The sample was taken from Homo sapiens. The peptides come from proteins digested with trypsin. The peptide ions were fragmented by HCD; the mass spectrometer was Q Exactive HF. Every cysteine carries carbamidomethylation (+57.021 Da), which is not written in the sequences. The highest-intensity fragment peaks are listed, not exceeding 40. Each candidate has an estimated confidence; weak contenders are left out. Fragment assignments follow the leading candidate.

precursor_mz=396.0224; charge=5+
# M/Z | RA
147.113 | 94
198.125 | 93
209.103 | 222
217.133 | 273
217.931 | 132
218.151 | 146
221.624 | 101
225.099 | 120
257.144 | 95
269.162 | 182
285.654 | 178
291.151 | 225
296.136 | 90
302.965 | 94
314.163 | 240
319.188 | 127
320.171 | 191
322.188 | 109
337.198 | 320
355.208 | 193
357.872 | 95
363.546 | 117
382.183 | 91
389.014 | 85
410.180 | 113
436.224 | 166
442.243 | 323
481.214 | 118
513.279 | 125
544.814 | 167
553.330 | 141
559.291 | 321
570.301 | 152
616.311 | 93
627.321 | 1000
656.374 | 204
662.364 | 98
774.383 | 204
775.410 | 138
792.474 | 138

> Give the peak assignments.
y1 (147.113), y2 (218.151), y3 (355.208), y4 (442.243), y4++ (221.624), y5 (513.279), y5++ (257.144), y6 (570.301), y6++ (285.654), y7 (627.321), y7++ (314.163), y8 (774.383), y9++ (436.224), y9+++ (291.151), b3 (337.198), b8 (792.474), b11++ (553.330), b3-H2O (319.188), b3-NH3 (320.171), b4-NH3++ (217.133), b7-NH3 (662.364), b11-NH3++ (544.814), int. AH (209.103), int. SH (225.099), int. ASH (296.136), int. AHL (322.188)

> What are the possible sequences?
KAHLGTALKANPFGGASHAK, 99%